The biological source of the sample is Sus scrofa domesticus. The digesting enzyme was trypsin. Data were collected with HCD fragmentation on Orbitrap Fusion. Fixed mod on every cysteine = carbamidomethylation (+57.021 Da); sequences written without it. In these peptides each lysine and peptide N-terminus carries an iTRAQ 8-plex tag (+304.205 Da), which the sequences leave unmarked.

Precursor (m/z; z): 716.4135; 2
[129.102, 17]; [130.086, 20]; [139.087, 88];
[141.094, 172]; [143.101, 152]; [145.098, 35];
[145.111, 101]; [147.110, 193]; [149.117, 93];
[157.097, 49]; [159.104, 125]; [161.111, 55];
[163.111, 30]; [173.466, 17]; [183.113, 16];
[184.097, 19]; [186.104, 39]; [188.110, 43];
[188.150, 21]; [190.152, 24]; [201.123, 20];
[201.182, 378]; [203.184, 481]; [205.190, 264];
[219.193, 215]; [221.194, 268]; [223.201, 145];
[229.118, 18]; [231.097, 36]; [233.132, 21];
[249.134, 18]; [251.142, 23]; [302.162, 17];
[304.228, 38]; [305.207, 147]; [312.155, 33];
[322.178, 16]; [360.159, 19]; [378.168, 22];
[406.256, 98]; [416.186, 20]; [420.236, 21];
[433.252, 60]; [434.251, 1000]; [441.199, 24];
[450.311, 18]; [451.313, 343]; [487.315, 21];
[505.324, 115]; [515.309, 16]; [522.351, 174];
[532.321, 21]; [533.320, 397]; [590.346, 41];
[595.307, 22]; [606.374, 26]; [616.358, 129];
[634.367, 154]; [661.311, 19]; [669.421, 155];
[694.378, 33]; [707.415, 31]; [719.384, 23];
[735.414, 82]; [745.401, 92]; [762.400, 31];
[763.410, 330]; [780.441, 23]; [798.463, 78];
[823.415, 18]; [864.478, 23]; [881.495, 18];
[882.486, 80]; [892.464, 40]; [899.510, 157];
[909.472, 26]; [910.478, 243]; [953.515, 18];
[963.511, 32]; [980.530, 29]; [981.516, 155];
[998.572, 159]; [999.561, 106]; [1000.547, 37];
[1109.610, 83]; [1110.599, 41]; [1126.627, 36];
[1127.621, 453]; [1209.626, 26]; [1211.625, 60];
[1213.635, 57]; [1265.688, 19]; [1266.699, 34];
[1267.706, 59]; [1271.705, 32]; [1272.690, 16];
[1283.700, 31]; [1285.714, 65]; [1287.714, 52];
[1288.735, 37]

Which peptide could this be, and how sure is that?
  EVTEFAK - 0.99

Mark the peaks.
183.113  internal-VT-H2O
201.123  internal-VT
231.097  internal-TE
406.256  a1
434.251  b1
451.313  y1
505.324  a2
515.309  b2-H2O
522.351  y2
533.320  b2
606.374  a3
616.358  b3-H2O
634.367  b3
669.421  y3
707.415  parent-H2O^2
735.414  a4
745.401  b4-H2O
763.410  b4
780.441  y4-H2O
798.463  y4
881.495  y5-H2O
882.486  y5-NH3
892.464  b5-H2O
899.510  y5
910.478  b5
953.515  a6
963.511  b6-H2O
981.516  b6
998.572  y6

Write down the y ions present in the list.
y1, y2, y3, y4, y5 and y6.